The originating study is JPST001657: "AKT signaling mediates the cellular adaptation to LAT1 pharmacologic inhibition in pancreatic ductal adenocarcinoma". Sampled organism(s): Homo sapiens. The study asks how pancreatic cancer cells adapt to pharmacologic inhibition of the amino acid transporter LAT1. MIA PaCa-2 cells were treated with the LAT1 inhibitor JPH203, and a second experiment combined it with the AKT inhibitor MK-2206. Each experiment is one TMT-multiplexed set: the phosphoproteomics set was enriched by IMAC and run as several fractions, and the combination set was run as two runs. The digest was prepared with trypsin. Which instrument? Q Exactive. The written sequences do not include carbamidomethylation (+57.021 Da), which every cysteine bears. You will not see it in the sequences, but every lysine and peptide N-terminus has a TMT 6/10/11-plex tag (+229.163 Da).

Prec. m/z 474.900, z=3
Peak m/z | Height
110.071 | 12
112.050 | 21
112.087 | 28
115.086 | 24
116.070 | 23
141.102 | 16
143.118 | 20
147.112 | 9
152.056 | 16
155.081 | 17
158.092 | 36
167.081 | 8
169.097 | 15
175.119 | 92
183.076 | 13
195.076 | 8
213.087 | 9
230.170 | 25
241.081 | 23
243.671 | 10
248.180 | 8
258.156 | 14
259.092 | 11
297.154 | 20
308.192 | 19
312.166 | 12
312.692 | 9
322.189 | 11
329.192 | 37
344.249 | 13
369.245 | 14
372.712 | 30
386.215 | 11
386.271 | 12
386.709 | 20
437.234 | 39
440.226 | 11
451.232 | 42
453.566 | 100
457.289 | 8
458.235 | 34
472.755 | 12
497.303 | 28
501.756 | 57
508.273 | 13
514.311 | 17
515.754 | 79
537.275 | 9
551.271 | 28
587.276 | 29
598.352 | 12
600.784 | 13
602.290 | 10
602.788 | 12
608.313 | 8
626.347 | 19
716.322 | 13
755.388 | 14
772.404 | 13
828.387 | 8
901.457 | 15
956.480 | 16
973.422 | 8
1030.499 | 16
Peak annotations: y1 +R 175.12 | b1 +R 386.27 | b3 2+ +QE 322.19 | b4 2+ +E 386.71 | b5 +E 901.46 | b5 2+ 451.23 | b6 +E 1030.50 | b6 2+ 515.75 | b7 2+ +A 551.27 | y1-NH3 158.09 | y2-CH4SO 258.16 | y3-CH4SO 329.19 | y4-CH4SO 458.24 | y5-CH4SO 587.28 | y6-CH4SO 716.32 | y8-CH4SO 973.42 | b2-NH3 497.30 | b3-NH3 626.35 | b4-NH3 755.39 | parent-CH4SO 3+ 453.57 | immonium R-NH3 112.09 | cleaved tag 230.17
Call: RQEEEEAM(ox)R [almost certain, 99%]
Modified residues: oxidation on M8
Formula: C53[13C]4H96N17[15N]O22S
Intensity explained: 52%
Bonds covered: 7 of 8
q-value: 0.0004
From protein: YTH domain-containing family protein 3 (YTHDF3, Q7Z739)
Neutral mass: 1421.678 Da